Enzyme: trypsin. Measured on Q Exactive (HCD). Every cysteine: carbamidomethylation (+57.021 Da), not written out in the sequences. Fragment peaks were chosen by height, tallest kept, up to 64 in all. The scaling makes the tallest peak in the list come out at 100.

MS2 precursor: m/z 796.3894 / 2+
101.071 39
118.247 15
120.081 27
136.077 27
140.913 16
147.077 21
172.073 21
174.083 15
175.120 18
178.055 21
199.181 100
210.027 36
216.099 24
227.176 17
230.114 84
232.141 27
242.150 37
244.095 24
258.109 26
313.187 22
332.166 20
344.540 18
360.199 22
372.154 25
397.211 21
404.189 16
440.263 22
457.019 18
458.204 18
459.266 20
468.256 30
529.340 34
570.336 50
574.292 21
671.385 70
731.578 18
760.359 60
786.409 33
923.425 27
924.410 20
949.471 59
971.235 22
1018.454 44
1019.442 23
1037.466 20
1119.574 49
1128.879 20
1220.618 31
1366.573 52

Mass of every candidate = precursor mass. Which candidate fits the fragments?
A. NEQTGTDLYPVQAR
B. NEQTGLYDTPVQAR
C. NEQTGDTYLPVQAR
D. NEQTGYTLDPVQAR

Answer: B
Tally of matched b and y ions: 6 for A, 9 for B, 6 for C and 6 for D.

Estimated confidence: firm
Annotation: immonium Q 101.071, immonium Y 136.077, y1 175.120, a2 216.099, b2 244.095, b3 372.154, y5 570.336, y6 671.385, y7 786.409, y8 949.471, y10 1119.574, y11 1220.618